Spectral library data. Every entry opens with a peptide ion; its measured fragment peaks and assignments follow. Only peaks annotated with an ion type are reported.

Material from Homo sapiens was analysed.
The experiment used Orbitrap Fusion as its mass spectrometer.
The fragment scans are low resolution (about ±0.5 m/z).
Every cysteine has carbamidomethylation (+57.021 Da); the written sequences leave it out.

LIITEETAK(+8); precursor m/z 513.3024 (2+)
(155.04,8.1%) <y1>
(199.15,100.0%) <a2>
(226.11,8.2%) <y2>
(227.13,25.0%) <b2>
(284.11,3.6%) <y5-H2O 2+>
(327.14,19.4%) <y3>
(438.20,5.3%) <y4-H2O>
(456.18,11.6%) <y4>
(585.28,9.6%) <y5>
(586.29,3.3%) <y5 M+1>
(668.25,4.6%) <y6-H2O>
(686.33,41.3%) <y6>
(687.33,9.6%) <y6 M+1>
(781.34,6.0%) <y7-H2O>
(799.38,60.2%) <y7>
(912.49,8.0%) <y8>
(913.43,3.9%) <y8 M+1>
How sure: 0.99